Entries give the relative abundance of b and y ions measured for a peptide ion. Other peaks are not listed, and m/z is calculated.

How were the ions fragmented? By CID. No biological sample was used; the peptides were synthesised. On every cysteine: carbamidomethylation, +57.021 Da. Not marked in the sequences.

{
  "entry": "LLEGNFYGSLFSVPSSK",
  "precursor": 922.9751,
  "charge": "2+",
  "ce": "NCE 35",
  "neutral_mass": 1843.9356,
  "ms2": [[321.18, 20, "y3"], [356.22, 10, "b3"], [418.23, 1000, "y4"], [517.30, 80, "y5"], [527.28, 20, "b5"], [604.33, 180, "y6"], [674.35, 60, "b6"], [751.40, 190, "y7"], [809.89, 120, "y15 2+"], [837.41, 50, "b7"], [864.48, 90, "y8"], [866.43, 30, "y16 2+"], [894.44, 20, "b8"], [951.51, 80, "y9"], [981.47, 20, "b9"], [1008.54, 350, "y10"], [1094.55, 70, "b10"], [1171.60, 350, "y11"], [1241.62, 80, "b11"], [1318.67, 110, "y12"], [1328.65, 50, "b12"], [1427.72, 450, "b13"], [1432.71, 30, "y13"], [1489.73, 100, "y14"], [1618.77, 30, "y15"]]
}

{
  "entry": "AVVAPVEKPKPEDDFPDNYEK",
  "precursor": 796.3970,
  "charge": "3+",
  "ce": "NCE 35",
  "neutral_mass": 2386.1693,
  "ms2": [[270.18, 70, "b3"], [341.22, 40, "b4"], [553.26, 60, "y4"], [666.38, 20, "b7"], [680.88, 20, "b13 2+"], [684.78, 40, "y11 2+"], [738.39, 80, "b14 2+"], [765.34, 60, "y6"], [861.40, 50, "y14 2+"], [912.41, 90, "y7"], [917.96, 30, "b17 2+"], [925.93, 40, "y15 2+"], [975.46, 50, "y16 2+"], [1019.62, 30, "b10"], [1023.99, 1000, "y17 2+"], [1027.44, 50, "y8"], [1059.50, 270, "y18 2+"], [1109.04, 250, "y19 2+"], [1142.46, 20, "y9"], [1368.56, 20, "y11"], [1593.71, 10, "y13"]]
}

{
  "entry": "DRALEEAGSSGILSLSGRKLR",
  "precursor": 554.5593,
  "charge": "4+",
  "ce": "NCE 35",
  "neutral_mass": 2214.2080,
  "ms2": [[175.12, 103, "y1"], [208.65, 34, "y3 2+"], [228.63, 34, "b4 2+"], [272.14, 69, "b2"], [277.18, 17, "y7 3+"], [288.20, 207, "y2"], [293.15, 34, "b5 2+"], [306.19, 34, "y8 3+"], [315.21, 34, "y5 2+"], [343.17, 86, "b3"], [357.67, 103, "b6 2+"], [358.73, 121, "y6 2+"], [381.58, 52, "y10 3+"], [393.19, 190, "b7 2+"], [400.59, 86, "y11 3+"], [415.27, 121, "y7 2+"], [416.30, 86, "y3"], [421.70, 69, "b8 2+"], [429.60, 69, "y12 3+"], [456.26, 224, "b4"], [458.79, 535, "y8 2+"], [465.22, 259, "b9 2+"], [477.62, 207, "y14 3+"], [501.30, 396, "y15 3+"], [508.74, 396, "b10 2+"], [515.33, 689, "y9 2+"], [537.25, 483, "b11 2+"], [544.31, 310, "y16 3+"], [572.40, 293, "y4"], [585.30, 431, "b5"], [587.33, 138, "y17 3+"], [593.79, 190, "b12 2+"], [600.38, 1000, "y11 2+"], [625.02, 310, "y18 3+"], [629.42, 500, "y5"], [643.90, 672, "y12 2+"], [648.70, 138, "y19 3+"], [650.33, 517, "b13 2+"], [681.04, 172, "b20 3+"], [687.41, 431, "y13 2+"], [693.85, 121, "b14 2+"], [700.73, 207, "y20 3+"], [714.34, 345, "b6"], [715.93, 621, "y14 2+"], [716.45, 638, "y6"], [750.39, 52, "b15 2+"], [751.44, 362, "y15 2+"], [785.38, 190, "b7"], [793.90, 34, "b16 2+"], [815.97, 69, "y16 2+"], [822.42, 17, "b17 2+"], [829.54, 17, "y7"], [842.40, 138, "b8"], [929.43, 34, "b9"], [937.03, 34, "y18 2+"], [1073.49, 17, "b11"]]
}

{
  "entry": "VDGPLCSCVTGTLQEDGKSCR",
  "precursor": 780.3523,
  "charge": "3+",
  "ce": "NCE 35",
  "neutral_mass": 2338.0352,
  "ms2": [[272.12, 24, "b3"], [304.15, 12, "y5 2+"], [422.18, 49, "y3"], [482.26, 37, "b5"], [490.22, 24, "y8 2+"], [546.76, 24, "y9 2+"], [550.28, 24, "y4"], [597.28, 37, "y10 2+"], [607.30, 61, "y5"], [625.79, 98, "y11 2+"], [642.29, 49, "b6"], [676.32, 183, "y12 2+"], [722.33, 85, "y6"], [725.85, 195, "y13 2+"], [729.32, 37, "b7"], [805.87, 268, "y14 2+"], [849.38, 1000, "y15 2+"], [851.37, 37, "y7"], [889.35, 24, "b8"], [929.40, 927, "y16 2+"], [979.43, 37, "y8"], [985.94, 171, "y17 2+"], [988.42, 37, "b9"], [1034.47, 49, "y18 2+"], [1062.98, 305, "y19 2+"], [1082.97, 12, "b20 2+"], [1089.47, 24, "b10"], [1092.51, 24, "y9"], [1120.49, 98, "y20 2+"], [1247.54, 12, "b12"]]
}

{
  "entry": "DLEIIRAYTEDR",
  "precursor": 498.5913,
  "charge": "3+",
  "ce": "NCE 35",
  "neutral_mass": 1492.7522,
  "ms2": [[229.12, 150, "b2"], [342.15, 20, "y5 2+"], [358.16, 90, "b3"], [370.72, 70, "b6 2+"], [406.24, 20, "b7 2+"], [419.19, 30, "y3"], [455.72, 80, "y7 2+"], [471.24, 110, "b4"], [487.77, 90, "b8 2+"], [512.26, 170, "y8 2+"], [520.24, 100, "y4"], [538.29, 20, "b9 2+"], [568.81, 420, "y9 2+"], [584.33, 30, "b5"], [633.33, 1000, "y10 2+"], [683.30, 20, "y5"], [754.34, 40, "y6"], [811.47, 20, "b7"]]
}

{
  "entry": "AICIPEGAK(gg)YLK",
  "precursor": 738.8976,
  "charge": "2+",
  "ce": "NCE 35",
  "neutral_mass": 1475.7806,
  "ms2": [[345.16, 270, "b3"], [423.26, 20, "y3"], [458.24, 90, "b4"], [510.28, 80, "y8 2+"], [566.82, 10, "y9 2+"], [646.84, 210, "y10 2+"], [665.40, 30, "y4"], [684.34, 20, "b6"], [703.38, 20, "y11 2+"], [793.46, 50, "y6"], [812.40, 10, "b8"], [922.50, 20, "y7"], [1019.55, 1000, "y8"], [1054.54, 10, "b9"], [1132.64, 90, "y9"], [1217.60, 10, "b10"], [1292.67, 30, "y10"], [1330.68, 20, "b11"]]
}

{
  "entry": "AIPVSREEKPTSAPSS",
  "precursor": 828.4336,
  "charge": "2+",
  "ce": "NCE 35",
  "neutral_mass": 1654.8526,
  "ms2": [[290.13, 130, "y3"], [361.17, 30, "y4"], [624.38, 20, "b6"], [638.31, 20, "y12 2+"], [646.30, 320, "y7"], [683.87, 120, "b13 2+"], [732.40, 20, "b14 2+"], [736.37, 1000, "y14 2+"], [753.43, 60, "b7"], [774.40, 90, "y8"], [775.91, 50, "b15 2+"], [882.47, 150, "b8"], [903.44, 30, "y9"], [1010.56, 580, "b9"], [1032.48, 20, "y10"], [1188.59, 10, "y11"], [1208.66, 20, "b11"], [1275.62, 30, "y12"], [1295.70, 40, "b12"], [1366.73, 290, "b13"], [1471.74, 60, "y14"]]
}

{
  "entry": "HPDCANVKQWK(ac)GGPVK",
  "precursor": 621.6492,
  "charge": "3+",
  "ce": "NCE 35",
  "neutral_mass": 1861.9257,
  "ms2": [[235.12, 130, "b2"], [343.23, 30, "y3"], [400.26, 30, "y4"], [457.28, 110, "y5"], [461.71, 10, "b8 2+"], [471.26, 40, "y8 2+"], [510.18, 20, "b4"], [525.74, 30, "b9 2+"], [535.31, 50, "y9 2+"], [581.21, 20, "b5"], [584.85, 60, "y10 2+"], [627.38, 50, "y6"], [641.87, 10, "y11 2+"], [677.39, 60, "y12 2+"], [695.26, 70, "b6"], [703.84, 20, "b11 2+"], [732.35, 30, "b12 2+"], [757.40, 200, "y13 2+"], [760.86, 40, "b13 2+"], [794.33, 140, "b7"], [809.38, 30, "b14 2+"], [813.46, 210, "y7"], [814.91, 380, "y14 2+"], [858.92, 100, "b15 2+"], [863.44, 1000, "y15 2+"], [922.42, 60, "b8"], [941.52, 210, "y8"], [1069.62, 50, "y9"]]
}

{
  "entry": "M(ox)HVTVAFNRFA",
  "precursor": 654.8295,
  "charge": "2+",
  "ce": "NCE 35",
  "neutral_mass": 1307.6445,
  "ms2": [[237.12, 20, "y2"], [285.10, 370, "b2"], [292.65, 20, "b5 2+"], [327.67, 20, "y5 2+"], [384.17, 530, "b3"], [393.22, 50, "y3"], [401.70, 20, "b7 2+"], [412.72, 30, "y7 2+"], [485.22, 100, "b4"], [507.27, 190, "y4"], [536.77, 680, "b9 2+"], [581.31, 70, "y10 2+"], [584.29, 170, "b5"], [610.31, 320, "b10 2+"], [725.37, 610, "y6"], [802.39, 80, "b7"], [824.44, 260, "y7"], [916.43, 30, "b8"], [925.49, 1000, "y8"], [1024.56, 440, "y9"], [1161.62, 20, "y10"]]
}

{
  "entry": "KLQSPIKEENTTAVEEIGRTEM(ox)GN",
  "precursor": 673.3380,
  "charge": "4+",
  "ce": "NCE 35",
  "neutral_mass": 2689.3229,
  "ms2": [[337.12, 40, "y3"], [390.67, 20, "y7 2+"], [447.21, 40, "y8 2+"], [466.16, 20, "y4"], [480.93, 10, "b13 3+"], [511.73, 10, "y9 2+"], [513.95, 40, "b14 3+"], [556.96, 70, "b15 3+"], [567.21, 80, "y5"], [576.25, 20, "y10 2+"], [584.32, 10, "b10 2+"], [599.98, 200, "b16 3+"], [634.85, 20, "b11 2+"], [637.67, 190, "b17 3+"], [656.68, 270, "b18 3+"], [661.31, 50, "y12 2+"], [685.37, 20, "b12 2+"], [708.71, 280, "b19 3+"], [711.83, 20, "y13 2+"], [720.89, 120, "b13 2+"], [723.31, 50, "y6"], [742.40, 150, "b20 3+"], [745.36, 20, "y20 3+"], [762.35, 60, "y14 2+"], [770.42, 230, "b14 2+"], [780.33, 300, "y7"], [785.41, 400, "b21 3+"], [834.94, 1000, "b15 2+"], [853.43, 340, "b23 3+"], [854.75, 260, "y23 3+"], [893.41, 50, "y8"], [899.47, 780, "b16 2+"], [956.01, 60, "b17 2+"], [1022.46, 20, "y9"], [1062.57, 10, "b19 2+"], [1113.09, 10, "b20 2+"]]
}

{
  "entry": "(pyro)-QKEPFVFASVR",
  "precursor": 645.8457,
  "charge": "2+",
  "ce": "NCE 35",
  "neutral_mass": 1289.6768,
  "ms2": [[240.13, 110, "b2"], [274.19, 20, "y2"], [339.70, 20, "y6 2+"], [361.22, 130, "y3"], [369.18, 250, "b3"], [432.26, 320, "y4"], [461.76, 130, "y8 2+"], [466.23, 10, "b4"], [526.28, 10, "y9 2+"], [579.32, 960, "y5"], [613.30, 130, "b5"], [678.39, 320, "y6"], [712.37, 410, "b6"], [825.46, 80, "y7"], [859.43, 140, "b7"], [922.51, 1000, "y8"], [930.47, 70, "b8"], [1017.50, 10, "b9"], [1051.56, 100, "y9"], [1116.57, 20, "b10"]]
}